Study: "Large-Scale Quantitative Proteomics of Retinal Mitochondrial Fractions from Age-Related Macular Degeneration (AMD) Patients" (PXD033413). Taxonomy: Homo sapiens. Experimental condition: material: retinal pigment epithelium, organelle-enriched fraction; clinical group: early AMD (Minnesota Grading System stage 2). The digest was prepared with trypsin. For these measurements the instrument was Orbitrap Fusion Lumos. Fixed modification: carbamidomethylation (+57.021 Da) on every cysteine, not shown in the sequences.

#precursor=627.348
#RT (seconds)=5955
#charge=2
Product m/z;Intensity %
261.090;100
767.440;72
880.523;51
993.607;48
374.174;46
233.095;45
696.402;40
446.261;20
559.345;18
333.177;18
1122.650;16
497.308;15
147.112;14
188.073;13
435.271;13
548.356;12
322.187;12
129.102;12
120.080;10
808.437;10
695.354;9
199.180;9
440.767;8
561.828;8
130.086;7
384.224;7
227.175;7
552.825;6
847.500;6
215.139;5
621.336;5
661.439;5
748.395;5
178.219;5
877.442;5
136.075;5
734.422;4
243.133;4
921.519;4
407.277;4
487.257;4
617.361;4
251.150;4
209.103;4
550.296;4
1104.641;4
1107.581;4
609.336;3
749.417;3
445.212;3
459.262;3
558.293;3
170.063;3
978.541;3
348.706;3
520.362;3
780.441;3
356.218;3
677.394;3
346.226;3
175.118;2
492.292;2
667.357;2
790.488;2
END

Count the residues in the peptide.
Residues: 11.

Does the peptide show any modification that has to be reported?
Nope.

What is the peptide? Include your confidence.
MELLAHLLGEK, 99%

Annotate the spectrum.
147.112 (y(1) +K) | 333.177 (y(3) +GE) | 446.261 (y(4) +L) | 559.345 (y(5) +L) | 696.402 (y(6) +H) | 348.706 (y(6)^2) | 767.440 (y(7) +A) | 384.224 (y(7)^2) | 880.523 (y(8) +L) | 440.767 (y(8)^2) | 993.607 (y(9) +L) | 497.308 (y(9)^2) | 1122.650 (y(10) +E) | 561.828 (y(10)^2) | 261.090 (b(2) +ME) | 374.174 (b(3) +L) | 487.257 (b(4) +L) | 558.293 (b(5) +A) | 695.354 (b(6) +H) | 808.437 (b(7) +L) | 921.519 (b(8) +L) | 978.541 (b(9) +G) | 1107.581 (b(10) +E) | 129.102 (y(1)-18) | 130.086 (y(1)-17) | 1104.641 (y(10)-18) | 552.825 (y(10)-18^2) | 233.095 (a(2)) | 459.262 (a(4)) | 667.357 (a(6)) | 780.441 (a(7)) | 199.180 (int(LL-28)) | 209.103 (int(AH)) | 215.139 (int(EL-28)) | 227.175 (int(LL)) | 243.133 (int(EL)) | 251.150 (int(HL)) | 322.187 (int(LAH)) | 356.218 (int(ELL)) | 435.271 (int(LLAH))

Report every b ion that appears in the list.
b2, b3, b4, b5, b6, b7, b8, b9 and b10.

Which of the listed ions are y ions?
y1, y3, y4, y5, y6, y7, y8, y9 and y10.

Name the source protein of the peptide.
Glutathione S-transferase kappa 1 (GSTK1, Q9Y2Q3), residues 203 to 213.

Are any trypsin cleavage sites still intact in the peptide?
Zero.